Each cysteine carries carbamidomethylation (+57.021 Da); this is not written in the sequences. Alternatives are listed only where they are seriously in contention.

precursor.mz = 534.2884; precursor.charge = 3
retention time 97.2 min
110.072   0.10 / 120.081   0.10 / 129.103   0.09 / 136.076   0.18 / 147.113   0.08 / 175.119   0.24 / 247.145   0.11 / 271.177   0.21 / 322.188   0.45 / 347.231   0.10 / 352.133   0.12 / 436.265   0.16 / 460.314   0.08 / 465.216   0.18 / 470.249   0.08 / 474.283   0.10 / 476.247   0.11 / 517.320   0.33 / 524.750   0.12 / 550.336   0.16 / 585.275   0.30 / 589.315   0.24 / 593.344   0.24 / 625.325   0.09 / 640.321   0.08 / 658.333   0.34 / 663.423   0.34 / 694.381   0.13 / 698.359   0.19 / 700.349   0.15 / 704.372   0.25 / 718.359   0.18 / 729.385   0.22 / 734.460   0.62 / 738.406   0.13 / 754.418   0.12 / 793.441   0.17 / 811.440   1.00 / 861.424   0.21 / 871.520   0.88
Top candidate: AASGEGGSLHALVLYR [90%]
Formula: C70H113N21O22; Precursor mass error: +4.0 ppm; Share of listed intensity explained: 38%; Bond coverage: 6 of 15
Labelled peaks: 175.119 = y1, 550.336 = y4, 663.423 = y5, 734.460 = y6, 871.520 = y7, 436.265 = y7^2, 593.344 = y11^2, 322.188 = int LHA, 110.072 = imm(H), 136.076 = imm(Y)

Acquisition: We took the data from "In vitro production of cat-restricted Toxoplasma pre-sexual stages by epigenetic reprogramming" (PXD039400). Species in the dataset: Homo sapiens and Toxoplasma gondii RH. The sample was digested using trypsin. The measurements were made on Q Exactive HF.